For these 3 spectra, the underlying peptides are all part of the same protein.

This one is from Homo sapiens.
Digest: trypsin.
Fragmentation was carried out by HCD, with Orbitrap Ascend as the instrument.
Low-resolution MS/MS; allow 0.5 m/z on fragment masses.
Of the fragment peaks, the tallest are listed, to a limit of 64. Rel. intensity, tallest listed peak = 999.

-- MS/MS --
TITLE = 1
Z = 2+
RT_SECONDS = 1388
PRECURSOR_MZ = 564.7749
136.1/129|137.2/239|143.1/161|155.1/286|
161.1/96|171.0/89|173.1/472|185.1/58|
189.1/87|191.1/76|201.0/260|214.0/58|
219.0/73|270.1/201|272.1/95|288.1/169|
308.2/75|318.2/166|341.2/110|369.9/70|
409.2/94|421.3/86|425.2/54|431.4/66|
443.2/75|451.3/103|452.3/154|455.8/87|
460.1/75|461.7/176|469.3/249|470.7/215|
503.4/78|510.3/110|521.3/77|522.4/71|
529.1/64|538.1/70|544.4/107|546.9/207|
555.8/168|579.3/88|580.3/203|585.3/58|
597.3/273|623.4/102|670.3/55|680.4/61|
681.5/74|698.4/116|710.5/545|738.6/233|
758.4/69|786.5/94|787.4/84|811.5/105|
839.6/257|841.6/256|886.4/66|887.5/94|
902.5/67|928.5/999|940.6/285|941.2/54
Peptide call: AESMLQQADK(+8) [0.99]
Identified fragments:
  155.1 y1
  341.2 y3
  469.3 y4
  597.3 y5
  710.5 y6
  841.6 y7
  421.3 y7^2
  928.5 y8
  201.0 b2
  288.1 b3
  137.2 y1-18
  579.3 y5-18
  580.3 y5-17
  173.1 a2
  270.1 b3-18 or y2
  555.8 precursor-18^2

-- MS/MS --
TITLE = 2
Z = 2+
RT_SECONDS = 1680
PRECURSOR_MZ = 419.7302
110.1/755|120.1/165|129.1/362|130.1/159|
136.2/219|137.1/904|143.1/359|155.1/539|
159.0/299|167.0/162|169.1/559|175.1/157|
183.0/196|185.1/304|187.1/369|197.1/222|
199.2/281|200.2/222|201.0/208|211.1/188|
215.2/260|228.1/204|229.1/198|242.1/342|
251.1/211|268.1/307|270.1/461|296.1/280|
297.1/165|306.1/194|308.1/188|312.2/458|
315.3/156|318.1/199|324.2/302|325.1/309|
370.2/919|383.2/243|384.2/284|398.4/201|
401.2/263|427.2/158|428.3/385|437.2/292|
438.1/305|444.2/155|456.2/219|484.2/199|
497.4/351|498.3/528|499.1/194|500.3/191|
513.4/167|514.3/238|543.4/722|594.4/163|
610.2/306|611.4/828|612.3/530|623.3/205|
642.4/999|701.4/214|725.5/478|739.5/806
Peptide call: VPVDWSK(+8) [0.99]
Identified fragments:
  155.1 y1
  242.1 y2
  428.3 y3
  543.4 y4
  642.4 y5
  739.5 y6
  370.2 y6^2
  197.1 b2
  296.1 b3
  169.1 a2
  159.0 Imm-W

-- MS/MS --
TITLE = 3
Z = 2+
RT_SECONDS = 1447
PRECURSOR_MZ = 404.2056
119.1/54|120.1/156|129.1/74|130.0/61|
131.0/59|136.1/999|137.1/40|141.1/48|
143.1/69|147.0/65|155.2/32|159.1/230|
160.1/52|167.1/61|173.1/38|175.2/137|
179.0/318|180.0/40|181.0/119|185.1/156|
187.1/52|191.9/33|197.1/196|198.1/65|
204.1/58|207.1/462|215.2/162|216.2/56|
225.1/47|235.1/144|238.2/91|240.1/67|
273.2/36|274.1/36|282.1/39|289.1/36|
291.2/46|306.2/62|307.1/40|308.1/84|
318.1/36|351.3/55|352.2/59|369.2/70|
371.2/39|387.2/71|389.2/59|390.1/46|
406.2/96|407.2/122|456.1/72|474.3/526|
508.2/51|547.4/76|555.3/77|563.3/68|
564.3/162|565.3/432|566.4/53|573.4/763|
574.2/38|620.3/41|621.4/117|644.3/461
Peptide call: YAVSMAR(+10) [0.99]
Identified fragments:
  185.1 y1
  387.2 y3
  474.3 y4
  573.4 y5
  644.3 y6
  235.1 b2
  238.2 y2-18
  369.2 y3-18
  555.3 y5-18
  207.1 a2
  306.2 a3
  574.2 y5 13C

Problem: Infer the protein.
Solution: Plastin-3 (PLS3, P13797).

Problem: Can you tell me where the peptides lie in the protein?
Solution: AESMLQQADK (337-346), VPVDWSK (438-444), YAVSMAR (588-594).

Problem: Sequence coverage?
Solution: The peptides include 24 of the 630 residues of the protein (4%).